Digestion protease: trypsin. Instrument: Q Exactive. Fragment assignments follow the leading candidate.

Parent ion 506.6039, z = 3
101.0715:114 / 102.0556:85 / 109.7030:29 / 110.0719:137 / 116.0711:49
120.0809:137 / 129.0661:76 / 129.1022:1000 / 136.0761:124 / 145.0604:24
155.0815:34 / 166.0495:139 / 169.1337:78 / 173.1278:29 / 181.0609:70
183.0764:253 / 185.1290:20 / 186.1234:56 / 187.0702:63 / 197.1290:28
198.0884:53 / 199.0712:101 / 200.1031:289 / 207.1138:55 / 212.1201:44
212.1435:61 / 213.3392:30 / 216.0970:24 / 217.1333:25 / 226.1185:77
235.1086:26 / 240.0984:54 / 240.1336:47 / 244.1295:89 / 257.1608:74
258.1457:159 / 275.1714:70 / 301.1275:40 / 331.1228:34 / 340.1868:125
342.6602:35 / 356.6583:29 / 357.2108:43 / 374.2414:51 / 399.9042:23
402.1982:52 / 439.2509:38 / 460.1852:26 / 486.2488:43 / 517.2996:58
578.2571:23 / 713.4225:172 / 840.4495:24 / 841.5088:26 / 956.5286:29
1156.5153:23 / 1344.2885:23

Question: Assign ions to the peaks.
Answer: 275.1714 y_2 +QK | 374.2414 y_3 +V | 517.2996 y_4 +E(+14.02) | 713.4225 y_6 +PV | 357.2108 y_6²⁺ | 841.5088 y_7 +K | 956.5286 y_8 +D | 200.1031 b_2 +AQ | 129.1022 y_1-H2O | 257.1608 y_2-H2O | 258.1457 y_2-NH3 | 183.0764 b_2-NH3 | 340.1868 internal-PVE(+14.02) | 101.0715 immonium Q | 120.0809 immonium F

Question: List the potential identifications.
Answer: AQQSFDKPVE(+14.02)VQK
Confidence: very likely